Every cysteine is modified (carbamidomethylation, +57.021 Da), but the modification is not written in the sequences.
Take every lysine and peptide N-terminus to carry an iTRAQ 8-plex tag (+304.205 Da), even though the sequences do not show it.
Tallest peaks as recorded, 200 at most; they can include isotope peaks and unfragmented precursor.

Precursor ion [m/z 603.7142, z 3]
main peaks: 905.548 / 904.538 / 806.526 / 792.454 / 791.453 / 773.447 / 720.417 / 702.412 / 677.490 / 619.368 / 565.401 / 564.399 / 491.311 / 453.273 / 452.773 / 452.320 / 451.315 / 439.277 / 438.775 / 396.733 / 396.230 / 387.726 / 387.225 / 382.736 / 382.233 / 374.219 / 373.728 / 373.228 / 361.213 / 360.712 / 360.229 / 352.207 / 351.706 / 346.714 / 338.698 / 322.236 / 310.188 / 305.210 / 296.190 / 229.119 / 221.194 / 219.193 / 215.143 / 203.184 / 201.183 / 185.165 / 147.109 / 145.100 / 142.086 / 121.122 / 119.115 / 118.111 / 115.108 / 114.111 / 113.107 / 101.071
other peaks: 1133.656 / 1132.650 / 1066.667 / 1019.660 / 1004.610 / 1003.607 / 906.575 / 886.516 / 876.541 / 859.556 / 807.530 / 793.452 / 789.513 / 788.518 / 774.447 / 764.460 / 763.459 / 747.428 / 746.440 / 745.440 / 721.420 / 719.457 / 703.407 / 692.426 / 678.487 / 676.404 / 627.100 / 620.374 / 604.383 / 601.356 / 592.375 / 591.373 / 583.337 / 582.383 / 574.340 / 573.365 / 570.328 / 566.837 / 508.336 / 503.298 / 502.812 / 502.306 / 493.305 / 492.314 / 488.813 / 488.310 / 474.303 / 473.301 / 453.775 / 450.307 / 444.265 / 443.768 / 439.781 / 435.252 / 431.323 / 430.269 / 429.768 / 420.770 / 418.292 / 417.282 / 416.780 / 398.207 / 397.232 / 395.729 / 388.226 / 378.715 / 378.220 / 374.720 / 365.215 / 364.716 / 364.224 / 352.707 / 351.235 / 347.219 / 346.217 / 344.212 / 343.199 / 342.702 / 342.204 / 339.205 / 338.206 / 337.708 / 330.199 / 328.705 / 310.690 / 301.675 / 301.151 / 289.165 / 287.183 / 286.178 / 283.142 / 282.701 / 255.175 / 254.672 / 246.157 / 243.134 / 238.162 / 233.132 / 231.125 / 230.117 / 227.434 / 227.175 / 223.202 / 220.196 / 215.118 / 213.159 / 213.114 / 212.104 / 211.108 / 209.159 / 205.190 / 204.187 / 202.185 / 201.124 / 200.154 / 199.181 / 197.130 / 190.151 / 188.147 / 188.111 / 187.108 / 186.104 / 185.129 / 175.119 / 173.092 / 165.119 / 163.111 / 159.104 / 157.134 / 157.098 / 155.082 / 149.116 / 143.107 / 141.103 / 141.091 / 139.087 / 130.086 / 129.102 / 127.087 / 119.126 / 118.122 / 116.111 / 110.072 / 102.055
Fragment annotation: 113.107 tag reporter | 119.115 tag reporter | 114.111 tag reporter | 115.108 tag reporter | 564.399 y2 | 118.111 tag reporter | 121.122 tag reporter | 452.773 b5^2+ | 904.538 b5 | 453.273 b5^2+ 13C | 905.548 b5 13C | 677.490 y3 | 565.401 y2 13C | 443.768 b5-18^2+ | 1132.650 b7 | 876.541 a5 | 678.487 y3 13C | 1133.656 b7 13C | 116.111 tag reporter | 118.122 tag reporter | 444.265 b5-18^2+ 13C | 453.775 b5^2+ 13C2
Putative IDs: {"LGRICLDILK": "moderate"}
Measured neutral mass: 1808.121 Da

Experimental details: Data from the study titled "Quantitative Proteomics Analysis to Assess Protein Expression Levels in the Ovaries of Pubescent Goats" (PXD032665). Species sampled: Capra hircus. Conditions of this sample: strain: Anhui white goat; material: ovary; itraq mix: prepubertal and pubertal ovaries. The digest was prepared with trypsin. Mass spectrometer used: Q Exactive HF.